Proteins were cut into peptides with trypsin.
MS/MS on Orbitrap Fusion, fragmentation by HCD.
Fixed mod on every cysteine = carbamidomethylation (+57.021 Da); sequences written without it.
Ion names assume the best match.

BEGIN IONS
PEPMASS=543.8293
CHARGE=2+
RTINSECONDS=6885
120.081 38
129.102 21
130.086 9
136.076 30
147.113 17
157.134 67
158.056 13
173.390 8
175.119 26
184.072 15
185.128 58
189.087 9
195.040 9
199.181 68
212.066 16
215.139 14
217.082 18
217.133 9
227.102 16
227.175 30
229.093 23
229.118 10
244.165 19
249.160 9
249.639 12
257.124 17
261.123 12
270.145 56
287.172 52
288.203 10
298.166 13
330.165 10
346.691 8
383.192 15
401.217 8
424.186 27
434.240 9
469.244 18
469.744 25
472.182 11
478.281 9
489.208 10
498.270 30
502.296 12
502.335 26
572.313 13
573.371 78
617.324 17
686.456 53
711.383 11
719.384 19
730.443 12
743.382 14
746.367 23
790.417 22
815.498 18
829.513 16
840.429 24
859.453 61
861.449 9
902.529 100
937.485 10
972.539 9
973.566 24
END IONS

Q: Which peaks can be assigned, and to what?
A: 175.119 is y1 +R, 288.203 is y2 +L, 502.335 is y4 +TI, 573.371 is y5 +A, 686.456 is y6 +I, 815.498 is y7 +E, 902.529 is y8 +S, 973.566 is y9 +A, 185.128 is b2 +LA, 478.281 is y9-H2O^2, 383.192 is b4-H2O, 157.134 is a2, 244.165 is a3, 330.165 is int SEI

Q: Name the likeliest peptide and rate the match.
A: LASEIATILR
Posterior probability: 0.99
Close rivals: none found